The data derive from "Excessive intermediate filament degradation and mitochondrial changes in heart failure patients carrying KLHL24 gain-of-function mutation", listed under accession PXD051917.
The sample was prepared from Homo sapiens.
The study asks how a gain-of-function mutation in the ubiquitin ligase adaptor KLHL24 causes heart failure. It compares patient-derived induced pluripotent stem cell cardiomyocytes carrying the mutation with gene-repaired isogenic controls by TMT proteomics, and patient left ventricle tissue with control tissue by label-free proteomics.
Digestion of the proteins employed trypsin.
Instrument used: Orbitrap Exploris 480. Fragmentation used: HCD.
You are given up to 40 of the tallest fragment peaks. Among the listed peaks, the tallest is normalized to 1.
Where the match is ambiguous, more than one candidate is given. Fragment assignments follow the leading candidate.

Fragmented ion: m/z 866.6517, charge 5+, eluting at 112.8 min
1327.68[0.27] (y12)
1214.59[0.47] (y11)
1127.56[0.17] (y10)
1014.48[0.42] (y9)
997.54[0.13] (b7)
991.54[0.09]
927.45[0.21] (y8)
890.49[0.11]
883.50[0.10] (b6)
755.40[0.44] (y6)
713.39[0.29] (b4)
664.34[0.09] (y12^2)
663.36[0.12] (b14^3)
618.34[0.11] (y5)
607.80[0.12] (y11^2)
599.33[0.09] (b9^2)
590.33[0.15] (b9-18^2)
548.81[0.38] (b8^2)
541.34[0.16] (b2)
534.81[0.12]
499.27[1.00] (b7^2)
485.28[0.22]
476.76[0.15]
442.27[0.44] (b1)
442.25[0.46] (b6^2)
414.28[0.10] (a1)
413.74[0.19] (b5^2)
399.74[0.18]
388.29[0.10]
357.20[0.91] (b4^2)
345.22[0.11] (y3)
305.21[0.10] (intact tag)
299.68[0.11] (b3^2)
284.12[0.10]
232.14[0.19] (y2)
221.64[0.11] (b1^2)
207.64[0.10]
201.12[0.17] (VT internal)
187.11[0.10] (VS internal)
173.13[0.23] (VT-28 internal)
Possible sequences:
1) (tmtpro)-HVGDLGNVTADK(tmtpro)DGVADVSIEDSVISLSGDHC(cam)IIGR | 99%
Molecular formula: C171[13C]14H304N48[15N]4O64S
Calculated monoisotopic mass: 4328.2204 Da
Precursor error: +0.4 ppm
Explained intensity: 87%
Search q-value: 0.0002
Source protein: Superoxide dismutase [Cu-Zn] (SOD1, P00441)
Measured neutral mass: 4328.222 Da
Residues whose order the peaks leave open: A10-G14, V15-V24, G29-D30, C32-I33, G35-R36